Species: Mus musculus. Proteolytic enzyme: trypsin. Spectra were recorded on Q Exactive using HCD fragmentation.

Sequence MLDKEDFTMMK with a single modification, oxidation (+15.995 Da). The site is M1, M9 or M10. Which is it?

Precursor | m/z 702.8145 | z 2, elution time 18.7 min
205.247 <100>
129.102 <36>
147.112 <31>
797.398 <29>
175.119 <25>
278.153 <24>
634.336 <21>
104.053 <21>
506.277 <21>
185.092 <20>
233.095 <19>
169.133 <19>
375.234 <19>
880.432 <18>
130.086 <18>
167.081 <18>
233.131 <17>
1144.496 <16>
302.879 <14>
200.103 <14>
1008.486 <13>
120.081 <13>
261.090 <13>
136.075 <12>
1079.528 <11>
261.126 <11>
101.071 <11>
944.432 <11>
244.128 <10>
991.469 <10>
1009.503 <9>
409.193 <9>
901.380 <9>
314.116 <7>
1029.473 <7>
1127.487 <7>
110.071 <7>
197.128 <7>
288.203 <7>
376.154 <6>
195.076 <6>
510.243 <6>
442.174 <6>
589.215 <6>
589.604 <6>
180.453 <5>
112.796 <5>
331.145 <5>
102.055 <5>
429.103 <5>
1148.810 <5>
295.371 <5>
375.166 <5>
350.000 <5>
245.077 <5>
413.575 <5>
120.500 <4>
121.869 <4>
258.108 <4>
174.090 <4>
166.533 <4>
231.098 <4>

M1 bears the modification, and the peptide is M[Oxidation]LDKEDFTMMK. The assignment to M1 agrees with y3 at 409.193, y7 at 901.380 and y9 at 1144.496, while the assignment to M9 does not. Placement on M1 fits b2 at 261.126, y2 at 278.153 and y9 at 1144.496; placement on M10 does not.

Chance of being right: 99%
Assignments: 102.055 immonium E, 104.053 immonium M, 120.081 immonium F, 129.102 y1-H2O, 130.086 y1-NH3, 147.112 y1, 197.128 b2-CH4SO, 233.131 a2, 261.126 b2, 278.153 y2, 376.154 b3, 409.193 y3, 510.243 y4, 901.380 y7, 1029.473 y8, 1144.496 y9